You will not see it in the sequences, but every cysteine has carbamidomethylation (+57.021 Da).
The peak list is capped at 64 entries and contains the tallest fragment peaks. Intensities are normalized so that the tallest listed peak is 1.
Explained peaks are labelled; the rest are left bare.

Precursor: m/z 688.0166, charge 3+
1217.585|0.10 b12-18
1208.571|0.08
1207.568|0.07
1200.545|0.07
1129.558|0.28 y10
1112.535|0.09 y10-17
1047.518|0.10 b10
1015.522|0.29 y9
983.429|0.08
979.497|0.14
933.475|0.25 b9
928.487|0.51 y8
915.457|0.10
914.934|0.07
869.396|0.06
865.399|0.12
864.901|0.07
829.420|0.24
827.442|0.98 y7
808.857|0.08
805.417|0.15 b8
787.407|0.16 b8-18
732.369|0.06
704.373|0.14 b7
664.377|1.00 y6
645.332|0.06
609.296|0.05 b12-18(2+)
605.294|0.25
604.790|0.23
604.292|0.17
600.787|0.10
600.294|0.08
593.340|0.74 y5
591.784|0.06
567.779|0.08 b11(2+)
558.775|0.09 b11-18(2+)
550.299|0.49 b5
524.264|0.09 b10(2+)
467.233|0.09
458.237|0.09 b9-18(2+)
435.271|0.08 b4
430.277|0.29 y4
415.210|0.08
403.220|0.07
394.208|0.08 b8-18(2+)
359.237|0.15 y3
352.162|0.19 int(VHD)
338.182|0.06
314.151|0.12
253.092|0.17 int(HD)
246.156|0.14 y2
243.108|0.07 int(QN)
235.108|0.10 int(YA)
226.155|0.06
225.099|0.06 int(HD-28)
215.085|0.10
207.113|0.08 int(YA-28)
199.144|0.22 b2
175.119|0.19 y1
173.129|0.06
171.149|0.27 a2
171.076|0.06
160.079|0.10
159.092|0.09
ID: VVVHDPGTQNSTYAYALAR 99%
Modified residues: none
Mass error: +0.0 ppm
Bond coverage: 15 of 18
Protein match: Ferredoxin oxidoreductase beta-subunit (FRAAL6798, Q0RAW9)
Species: Frankia alni
Order not fixed by the main ion series: V3-H4, P6-G7

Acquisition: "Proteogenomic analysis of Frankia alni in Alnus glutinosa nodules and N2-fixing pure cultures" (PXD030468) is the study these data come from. Taxon: Frankia alni. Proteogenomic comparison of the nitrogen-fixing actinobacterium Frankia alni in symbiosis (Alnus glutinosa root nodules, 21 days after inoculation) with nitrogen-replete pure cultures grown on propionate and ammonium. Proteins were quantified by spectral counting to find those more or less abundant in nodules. Sample details: strain: ACN14a. The enzyme used for digestion was trypsin. The instrument used was Q Exactive HF.